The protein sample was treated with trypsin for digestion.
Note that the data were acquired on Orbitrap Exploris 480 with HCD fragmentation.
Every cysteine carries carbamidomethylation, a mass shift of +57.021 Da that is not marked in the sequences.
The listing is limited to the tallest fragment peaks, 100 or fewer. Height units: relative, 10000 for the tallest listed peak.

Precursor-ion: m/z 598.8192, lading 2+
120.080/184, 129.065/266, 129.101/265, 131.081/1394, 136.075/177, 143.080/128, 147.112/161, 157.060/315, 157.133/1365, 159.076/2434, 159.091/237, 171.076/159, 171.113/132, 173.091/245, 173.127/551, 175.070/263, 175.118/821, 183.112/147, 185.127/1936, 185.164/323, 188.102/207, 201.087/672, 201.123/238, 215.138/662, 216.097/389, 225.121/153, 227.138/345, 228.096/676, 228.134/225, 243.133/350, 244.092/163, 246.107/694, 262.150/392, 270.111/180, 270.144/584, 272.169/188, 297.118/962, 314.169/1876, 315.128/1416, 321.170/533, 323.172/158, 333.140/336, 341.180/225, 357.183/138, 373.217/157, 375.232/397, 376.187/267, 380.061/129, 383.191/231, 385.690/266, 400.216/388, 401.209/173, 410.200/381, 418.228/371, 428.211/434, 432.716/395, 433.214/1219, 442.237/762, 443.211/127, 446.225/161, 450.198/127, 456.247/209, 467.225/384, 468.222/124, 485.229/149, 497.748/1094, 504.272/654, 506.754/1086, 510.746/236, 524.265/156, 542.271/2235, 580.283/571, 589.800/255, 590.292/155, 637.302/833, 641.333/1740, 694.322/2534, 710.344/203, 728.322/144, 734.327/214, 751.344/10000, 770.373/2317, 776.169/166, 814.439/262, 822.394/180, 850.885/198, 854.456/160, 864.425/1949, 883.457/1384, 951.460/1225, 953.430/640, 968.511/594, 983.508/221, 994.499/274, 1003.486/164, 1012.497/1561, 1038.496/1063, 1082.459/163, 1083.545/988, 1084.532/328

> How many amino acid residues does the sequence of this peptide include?
Peptide length = 10 residues.

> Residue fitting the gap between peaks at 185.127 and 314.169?
A residue mass of 129.043, that of glutamate (E), matches the observed gap of 129.042.

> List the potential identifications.
#1 IAEIEHEISR: 0.99

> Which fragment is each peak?
175.118,y1
262.150,y2
375.232,y3
504.272,y4
641.333,y5
321.170,y5 2+
770.373,y6
385.690,y6 2+
883.457,y7
442.237,y7 2+
1012.497,y8
506.754,y8 2+
1083.545,y9
542.271,y9 2+
185.127,b2
314.169,b3
822.394,b7
497.748,y8-H2O 2+
157.133,a2
443.211,internal-AEIE
467.225,internal-HEIS

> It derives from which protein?
Uncharacterized GTP-binding protein C02F5.3 (C02F5.3, P34280), residues 7 to 16.

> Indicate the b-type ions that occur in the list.
b2, b3 and b7.

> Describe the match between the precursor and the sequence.
Since the calculated m/z is 598.8171, the error works out to +3.5 ppm.